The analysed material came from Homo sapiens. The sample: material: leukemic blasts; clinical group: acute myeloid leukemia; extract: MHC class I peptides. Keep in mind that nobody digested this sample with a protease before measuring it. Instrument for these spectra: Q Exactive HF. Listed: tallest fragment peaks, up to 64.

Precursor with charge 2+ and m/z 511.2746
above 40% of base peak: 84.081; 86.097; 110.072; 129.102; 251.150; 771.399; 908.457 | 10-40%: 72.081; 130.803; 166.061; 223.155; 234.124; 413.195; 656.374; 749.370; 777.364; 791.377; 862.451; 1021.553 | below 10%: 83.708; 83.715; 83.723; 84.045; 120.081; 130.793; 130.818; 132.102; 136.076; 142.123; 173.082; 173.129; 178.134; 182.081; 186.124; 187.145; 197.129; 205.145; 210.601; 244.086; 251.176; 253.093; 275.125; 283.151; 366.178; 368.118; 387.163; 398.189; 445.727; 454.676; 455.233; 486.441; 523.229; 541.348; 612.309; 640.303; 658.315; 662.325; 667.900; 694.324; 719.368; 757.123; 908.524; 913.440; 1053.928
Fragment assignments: 132.102 [y1] | 541.348 [y5] | 656.374 [y6] | 771.399 [y7] | 908.457 [y8] | 251.150 [b2] | 366.178 [b3] | 694.324 [b6] | 791.377 [b7] | 445.727 [b8++] | 223.155 [a2] | 197.129 [internal PV] | 253.093 [internal HD] | 368.118 [internal HDD] | 387.163 [internal DDR] | 72.081 [immonium V] | 86.097 [immonium L/I] | 110.072 [immonium H]
Peptide call: LHDDRGPVL - 99%
Elemental formula: C44H72N14O14 | Mass error: -0.6 ppm | Explained intensity: 55% | Order not shown by the fragments: R5-G6